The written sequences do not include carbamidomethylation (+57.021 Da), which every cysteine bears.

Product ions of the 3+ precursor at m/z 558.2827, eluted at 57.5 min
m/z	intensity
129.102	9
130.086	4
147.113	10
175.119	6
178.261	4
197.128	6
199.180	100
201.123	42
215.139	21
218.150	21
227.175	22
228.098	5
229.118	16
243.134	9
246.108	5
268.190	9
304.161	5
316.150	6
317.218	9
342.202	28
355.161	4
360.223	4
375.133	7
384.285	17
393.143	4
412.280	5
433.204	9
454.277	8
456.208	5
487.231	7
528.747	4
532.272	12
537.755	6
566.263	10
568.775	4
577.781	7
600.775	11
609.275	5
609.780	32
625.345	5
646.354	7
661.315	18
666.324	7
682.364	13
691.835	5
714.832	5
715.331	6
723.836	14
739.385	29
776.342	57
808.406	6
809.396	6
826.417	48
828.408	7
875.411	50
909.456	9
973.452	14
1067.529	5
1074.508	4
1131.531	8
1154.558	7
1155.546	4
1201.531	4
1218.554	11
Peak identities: 147.113 [y1 +K] | 218.150 [y2 +A] | 317.218 [y3 +V] | 454.277 [y4 +H] | 625.345 [y6 +GN] | 682.364 [y7 +G] | 739.385 [y8 +G] | 826.417 [y9 +S] | 973.452 [y10 +M(ox)] | 487.231 [y10(2+)] | 1074.508 [y11 +T] | 537.755 [y11(2+)] | 1131.531 [y12 +G] | 566.263 [y12(2+)] | 1218.554 [y13 +S] | 609.780 [y13(2+)] | 666.324 [y14(2+) +I] | 723.836 [y15(2+) +D] | 227.175 [b2 +LI] | 342.202 [b3 +D] | 129.102 [y1-18] | 130.086 [y1-17] | 201.123 [y2-17] | 808.406 [y9-18] | 809.396 [y9-17] | 909.456 [y10-64] | 528.747 [y11-18(2+)] | 1067.529 [y12-64] | 1154.558 [y13-64] | 577.781 [y13-64(2+)] | 600.775 [y13-18(2+)] | 691.835 [y15-64(2+)] | 714.832 [y15-18(2+)] | 199.180 [a2] | 228.098 [internal SGT-18] | 229.118 [internal ID] | 246.108 [internal SGT] | 316.150 [internal DIS] | 393.143 [internal SGTM(ox)] | 715.331 [y15-18(2+) M+1]
Call: LIDISGTM(ox)SGGGNHVAK (prob. 99%)
Modified residues: oxidation on M8; Monoisotopic mass: 1671.8250 Da; Mass error: +0.7 ppm; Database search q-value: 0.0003; Protein match: Structural maintenance of chromosomes protein 4 (SMC4, Q12267); Position in protein: 814-830; Organism: Saccharomyces cerevisiae; Order not shown by the fragments: G12-N13

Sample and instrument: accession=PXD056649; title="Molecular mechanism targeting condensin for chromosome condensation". Species of origin: Saccharomyces cerevisiae. The sample: material: recombinant full-length Sgo1 with condensin holo-complex; treatment: BS3 crosslinking; extract: gel band, GluC then trypsin digest. The proteins were cleaved with trypsin. Data acquired on Orbitrap Fusion Lumos.